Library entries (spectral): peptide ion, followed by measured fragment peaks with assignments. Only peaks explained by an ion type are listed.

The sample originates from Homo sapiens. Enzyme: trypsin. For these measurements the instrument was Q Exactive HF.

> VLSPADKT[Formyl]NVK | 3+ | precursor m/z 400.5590
#1 129.102 (rel. 338) "y1-18"
#2 130.086 (rel. 218) "y1-17"
#3 141.103 (rel. 121) "int. PA-28"
#4 147.113 (rel. 322) "y1"
#5 157.097 (rel. 251) "int. SP-28"
#6 169.097 (rel. 49) "int. PA"
#7 173.129 (rel. 128) "int. LS-28"
#8 185.092 (rel. 181) "int. SP"
#9 185.165 (rel. 578) "a2"
#10 201.124 (rel. 95) "int. LS"
#11 213.161 (rel. 155) "b2"
#12 238.119 (rel. 50) "int. SPA-18"
#13 256.127 (rel. 29) "int. SPA"
#14 284.122 (rel. 71) "int. PAD"
#15 356.207 (rel. 25) "b7^2+"
#16 360.223 (rel. 41) "y3"
#17 371.159 (rel. 24) "int. SPAD"
#18 402.216 (rel. 142) "y7^2+"
#19 412.217 (rel. 36) "b8-17^2+"
#20 441.734 (rel. 93) "y8-18^2+"
#21 450.744 (rel. 999) "y8^2+"
#22 471.256 (rel. 134) "y4-18"
#23 485.254 (rel. 37) "y9-18^2+"
#24 489.262 (rel. 39) "y4"
#25 494.259 (rel. 310) "y9^2+"
#26 617.365 (rel. 148) "y5"
#27 715.355 (rel. 24) "y6-17"
#28 732.389 (rel. 265) "y6"
#29 786.399 (rel. 25) "y7-17"
#30 803.420 (rel. 341) "y7"
#31 900.474 (rel. 106) "y8"
Posterior probability: 0.85